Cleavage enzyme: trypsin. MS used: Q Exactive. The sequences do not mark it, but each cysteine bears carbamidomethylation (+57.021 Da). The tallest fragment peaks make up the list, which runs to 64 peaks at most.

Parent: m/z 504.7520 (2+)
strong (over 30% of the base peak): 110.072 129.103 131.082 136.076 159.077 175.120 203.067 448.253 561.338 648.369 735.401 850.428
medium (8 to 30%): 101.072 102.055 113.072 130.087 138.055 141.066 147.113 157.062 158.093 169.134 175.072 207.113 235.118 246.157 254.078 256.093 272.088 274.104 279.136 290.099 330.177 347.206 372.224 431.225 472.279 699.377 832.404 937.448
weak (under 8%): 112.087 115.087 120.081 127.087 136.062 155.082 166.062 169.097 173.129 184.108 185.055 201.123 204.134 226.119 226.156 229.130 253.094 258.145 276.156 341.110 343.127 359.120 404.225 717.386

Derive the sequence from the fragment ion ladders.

Precursor: m/z 504.7520; charge: 2+; neutral mass: 1007.489 Da.

Stepping through the y ions from the C-terminus, beginning from water plus a proton (19.018):
y1 175.120: +156.102 = R
y2 246.157: +71.037 = A
y3 347.206: +101.049 = T
y4 448.253: +101.047 = T
y5 561.338: +113.085 = L/I
y6 648.369: +87.031 = S
y7 735.401: +87.032 = S
y8 850.428: +115.027 = D
Difference between MH+ and the last y ion: 158.07 = a gap that may be A + S, or G + T (this step gives no order)

From a start of one proton (1.007), the b ions read from the N-terminal end:
b2 159.077: +158.070 = a gap that may be A + S, or G + T (this step gives no order)
b3 274.104: +115.027 = D

Putting the steps together: [gap 158.070]DSSLTTAR. This is not a full sequence. L is written for L/I.

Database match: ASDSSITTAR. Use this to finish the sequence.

158.070: AS, 158.069 by calculation
The whole peptide comes to 1007.488 Da, against 1007.489 measured.

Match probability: 0.99
Annotated peaks:
ion	m/z
immonium R-NH3	112.087
a_2	131.082
b_2-H2O	141.066
SS-H2O internal	157.062
y_1-NH3	158.093
b_2	159.077
SI-CO internal	173.129
SS internal	175.072
y_1	175.120
SD-H2O internal	185.055
SI internal	201.123
SD internal	203.067
y_2-NH3	229.130
y_2	246.157
b_3-H2O	256.093
SDS-H2O internal	272.088
b_3	274.104
SDS internal	290.099
y_3-NH3	330.177
b_4-H2O	343.127
y_3	347.206
y_4-NH3	431.225
y_4	448.253
y_5	561.338
y_6	648.369
y_7-H2O	717.386
y_7	735.401
y_8	850.428